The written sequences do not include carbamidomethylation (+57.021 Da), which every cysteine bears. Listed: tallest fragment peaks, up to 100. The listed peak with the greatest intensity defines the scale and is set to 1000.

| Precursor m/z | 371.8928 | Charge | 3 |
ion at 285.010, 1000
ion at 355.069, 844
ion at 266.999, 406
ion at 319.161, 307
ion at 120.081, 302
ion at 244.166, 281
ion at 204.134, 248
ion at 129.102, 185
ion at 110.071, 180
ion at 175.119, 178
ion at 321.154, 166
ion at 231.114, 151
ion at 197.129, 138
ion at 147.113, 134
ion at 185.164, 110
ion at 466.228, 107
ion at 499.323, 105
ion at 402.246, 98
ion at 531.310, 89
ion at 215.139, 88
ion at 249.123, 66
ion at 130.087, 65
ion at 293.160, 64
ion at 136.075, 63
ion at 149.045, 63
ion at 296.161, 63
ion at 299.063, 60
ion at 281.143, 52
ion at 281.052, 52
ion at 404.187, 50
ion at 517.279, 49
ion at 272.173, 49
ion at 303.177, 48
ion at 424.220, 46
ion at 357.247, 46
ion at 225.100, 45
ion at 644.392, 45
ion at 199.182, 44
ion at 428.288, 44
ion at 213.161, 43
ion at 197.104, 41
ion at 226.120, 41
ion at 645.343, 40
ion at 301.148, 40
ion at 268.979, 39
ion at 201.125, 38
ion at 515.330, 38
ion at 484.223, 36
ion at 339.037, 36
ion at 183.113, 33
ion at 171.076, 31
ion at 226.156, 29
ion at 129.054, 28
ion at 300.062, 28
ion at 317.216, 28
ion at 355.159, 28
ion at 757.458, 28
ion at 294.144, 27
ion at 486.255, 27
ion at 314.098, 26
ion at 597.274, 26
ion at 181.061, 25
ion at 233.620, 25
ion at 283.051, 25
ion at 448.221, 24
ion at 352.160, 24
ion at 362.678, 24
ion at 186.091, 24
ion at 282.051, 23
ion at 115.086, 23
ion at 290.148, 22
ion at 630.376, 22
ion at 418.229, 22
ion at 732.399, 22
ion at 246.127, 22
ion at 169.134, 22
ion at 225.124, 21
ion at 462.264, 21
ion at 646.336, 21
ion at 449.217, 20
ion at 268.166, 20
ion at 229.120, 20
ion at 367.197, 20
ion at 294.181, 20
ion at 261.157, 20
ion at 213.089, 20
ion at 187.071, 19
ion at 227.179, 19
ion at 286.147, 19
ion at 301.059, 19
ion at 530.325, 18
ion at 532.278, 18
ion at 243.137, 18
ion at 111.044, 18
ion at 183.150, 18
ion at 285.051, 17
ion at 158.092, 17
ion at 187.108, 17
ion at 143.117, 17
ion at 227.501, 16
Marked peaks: y1-NH3 158.092, y1 175.119, a2 201.125, b2 229.120, y2-NH3 286.147, y2 303.177, y3 402.246, b4 486.255, y4 515.330, y6 757.458
Peptide: LDKELLVQR
Assignment confidence: very likely, 90%
Alternatives: none
PTMs: none | Molecular formula: C49H88N14O15 | Precursor error: +1.1 ppm | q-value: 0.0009 | From protein: Cingulin (CGN, F1MYN2) | Measured neutral mass: 1112.657 Da | Residues the ladder does not order: L1-D2

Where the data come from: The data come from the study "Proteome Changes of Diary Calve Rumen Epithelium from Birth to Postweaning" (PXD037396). Sample source (organism): Bos taurus. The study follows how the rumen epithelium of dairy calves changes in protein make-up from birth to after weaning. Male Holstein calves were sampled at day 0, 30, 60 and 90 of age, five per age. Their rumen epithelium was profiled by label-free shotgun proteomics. Sample details: strain: Holstein; material: rumen epithelium. Protease for the digest: trypsin. Instrument and fragmentation method: Q Exactive HF, HCD.